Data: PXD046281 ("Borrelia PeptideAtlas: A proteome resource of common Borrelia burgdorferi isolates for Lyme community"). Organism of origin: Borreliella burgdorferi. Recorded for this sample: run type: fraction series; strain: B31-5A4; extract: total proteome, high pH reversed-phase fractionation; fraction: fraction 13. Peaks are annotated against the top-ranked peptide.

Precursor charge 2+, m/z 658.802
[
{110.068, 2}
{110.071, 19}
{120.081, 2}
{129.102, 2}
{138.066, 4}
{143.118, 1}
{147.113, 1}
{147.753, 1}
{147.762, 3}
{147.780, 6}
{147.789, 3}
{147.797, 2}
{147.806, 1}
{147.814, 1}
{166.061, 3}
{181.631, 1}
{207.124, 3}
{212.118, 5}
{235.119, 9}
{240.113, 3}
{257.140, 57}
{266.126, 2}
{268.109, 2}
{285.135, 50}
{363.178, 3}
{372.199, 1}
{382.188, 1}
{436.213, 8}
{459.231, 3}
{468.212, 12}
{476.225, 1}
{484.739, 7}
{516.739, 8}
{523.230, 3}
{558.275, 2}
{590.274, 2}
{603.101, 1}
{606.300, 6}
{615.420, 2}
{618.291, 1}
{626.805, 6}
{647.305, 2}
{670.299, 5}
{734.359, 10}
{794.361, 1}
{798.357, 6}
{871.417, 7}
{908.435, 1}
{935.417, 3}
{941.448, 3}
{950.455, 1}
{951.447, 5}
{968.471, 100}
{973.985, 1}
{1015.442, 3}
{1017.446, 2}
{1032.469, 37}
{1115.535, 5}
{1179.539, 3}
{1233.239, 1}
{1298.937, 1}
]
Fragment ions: 523.230 [y5]; 670.299 [y6 +F]; 798.357 [y7 +Q]; 935.417 [y8 +H]; 468.212 [y8²⁺]; 1032.469 [y9 +P]; 516.739 [y9²⁺]; 1179.539 [y10 +F]; 590.274 [y10²⁺]; 285.135 [b2 +HF]; 382.188 [b3 +P]; 647.305 [b5 +HQ]; 372.199 [y4-CH4SO]; 459.231 [y5-CH4SO]; 606.300 [y6-CH4SO]; 734.359 [y7-CH4SO]; 871.417 [y8-CH4SO]; 436.213 [y8-CH4SO²⁺]; 968.471 [y9-CH4SO]; 1015.442 [y9-NH3]; 484.739 [y9-CH4SO²⁺]; 1115.535 [y10-CH4SO]; 558.275 [y10-CH4SO²⁺]; 257.140 [a2]; 626.805 [parent-CH4SO²⁺]; 207.124 [int. PH-CO]; 235.119 [int. PH]; 266.126 [int. HQ]; 363.178 [int. PHQ]; 110.071 [immonium H]; 120.081 [immonium F]
Best match: HFPHQFSGGM(+15.99)R
How sure: 0.99
Modified residues: oxidation on M10; Molecular formula: C58H81N19O15S; Intensity explained: 86%; Neutral mass: 1315.589 Da